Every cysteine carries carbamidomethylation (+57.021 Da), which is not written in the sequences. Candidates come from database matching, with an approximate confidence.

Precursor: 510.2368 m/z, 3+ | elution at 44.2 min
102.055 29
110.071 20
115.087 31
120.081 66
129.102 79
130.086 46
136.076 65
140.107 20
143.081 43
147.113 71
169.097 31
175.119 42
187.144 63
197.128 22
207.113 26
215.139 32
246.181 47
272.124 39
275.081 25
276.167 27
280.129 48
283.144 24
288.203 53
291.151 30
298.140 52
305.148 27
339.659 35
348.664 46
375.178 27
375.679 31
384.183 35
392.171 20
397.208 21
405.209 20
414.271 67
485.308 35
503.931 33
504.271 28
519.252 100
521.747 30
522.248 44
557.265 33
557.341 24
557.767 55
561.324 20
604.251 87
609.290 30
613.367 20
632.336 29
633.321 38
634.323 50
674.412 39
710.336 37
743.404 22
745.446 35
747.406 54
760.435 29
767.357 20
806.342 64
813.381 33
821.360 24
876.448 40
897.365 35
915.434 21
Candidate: KSMYEEEINETR, 90%
Molecular formula: C63H101N17O25S
Monoisotopic mass: 1527.6875 Da
Error: +0.7 ppm
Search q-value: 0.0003
Source protein: Lamin-B1 (LMNB1, P20700)
Position in protein: 209-220
Neutral mass: 1527.689 Da
Order taken from the database: K1-E7
Interpreted peaks: immonium E (102.06), immonium Y (136.08), y(1) (175.12), y(2) (276.17), y(3) (405.21), y(4) (519.25), y(5) (632.34), b(7) (897.37)

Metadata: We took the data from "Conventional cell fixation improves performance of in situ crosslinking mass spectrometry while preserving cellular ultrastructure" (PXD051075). Species in the dataset: Escherichia coli and Homo sapiens. Recorded for this sample: strain: A549; material: cells; treatment: 4% formaldehyde fixation; dose: 1 mM labeling reagent; time: 30 min labeling; medium: Ham's F-12K with 10% FBS. Cleaved with trypsin. The spectra come from Orbitrap Eclipse, and fragmentation was by HCD.